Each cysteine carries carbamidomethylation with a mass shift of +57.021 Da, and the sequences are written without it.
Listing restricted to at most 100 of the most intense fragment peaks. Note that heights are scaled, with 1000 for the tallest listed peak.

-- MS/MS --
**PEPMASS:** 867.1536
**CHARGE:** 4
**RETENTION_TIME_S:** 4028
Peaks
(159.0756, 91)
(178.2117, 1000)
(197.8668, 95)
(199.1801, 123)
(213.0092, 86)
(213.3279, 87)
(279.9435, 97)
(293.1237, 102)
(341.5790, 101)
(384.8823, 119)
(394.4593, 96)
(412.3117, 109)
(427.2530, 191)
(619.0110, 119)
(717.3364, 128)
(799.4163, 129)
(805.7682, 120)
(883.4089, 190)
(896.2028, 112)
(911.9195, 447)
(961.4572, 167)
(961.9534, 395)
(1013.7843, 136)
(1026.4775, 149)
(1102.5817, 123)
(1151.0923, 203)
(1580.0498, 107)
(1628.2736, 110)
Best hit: LIAEPWDCGPGGYQVGNFAPGWAEWNDRFR
Confidence: tentative
Measured neutral mass: 3464.585 Da
Labelled peaks: 717.3364 (y_11^2+) | 883.4089 (y_14^2+) | 911.9195 (y_15^2+) | 961.4572 (y_16^2+) | 1013.7843 (y_26^3+) | 427.2530 (b_4) | 199.1801 (a_2)

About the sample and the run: Proteolysis: trypsin. Spectra were acquired by HCD fragmentation; the instrument was Orbitrap Fusion Lumos.